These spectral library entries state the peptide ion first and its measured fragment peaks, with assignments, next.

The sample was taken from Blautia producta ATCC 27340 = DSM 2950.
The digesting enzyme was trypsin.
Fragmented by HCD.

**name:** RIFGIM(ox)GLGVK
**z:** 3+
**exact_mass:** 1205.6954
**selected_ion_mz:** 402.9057
m/e	I(rel) %	assignment
120.081	17	immonium F
129.102	22	y1-H2O
130.086	14	y1-NH3
143.117	6	int GI-CO
147.112	22	y1
157.108	4
171.113	4	int GI
203.117	3
225.170	3
228.134	7	int GLG
242.197	4	a2
246.180	5	y2
270.192	6	b2
278.676	13
299.208	6
303.202	17	y3
311.172	5
318.148	4	int GIM(ox)
327.202	3	int GLGV
375.168	4	int GIM(ox)G
381.572	6	prec-CH4SO 3+
382.244	5
389.264	4	a3
406.761	9
410.237	3
416.283	5	y4
417.259	8	b3
446.289	13	a4
449.267	6
457.256	3	b4-NH3
458.181	3
473.307	28	y5
474.281	100	b4
525.229	3
529.323	3
556.344	27	y6-CH4SO
559.371	30	a5
587.365	44	b5
620.343	22	y6
791.425	3	b7
Match confidence: 0.99

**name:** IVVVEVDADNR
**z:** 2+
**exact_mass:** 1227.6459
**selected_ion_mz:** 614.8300
m/e	I(rel) %	assignment
101.071	26
102.054	70	immonium E
110.071	43
120.065	24
120.080	69
129.101	77
130.049	58
133.060	28
136.075	37
147.075	43
147.112	31
148.059	27
171.147	24
173.127	59
175.118	33	y1
185.163	92	a2
187.106	26
199.070	27
201.122	100
213.086	29
213.158	65	b2
215.137	26
217.080	25
217.115	27
229.117	26
230.112	47
231.096	31
243.132	27
244.091	24
244.128	39
244.163	27
289.159	48	y2
312.226	32	b3
475.226	27	y4
505.247	26
689.315	43	y6
818.358	67	y7
887.395	31
917.433	72	y8
1016.493	99	y9
Match confidence: 0.99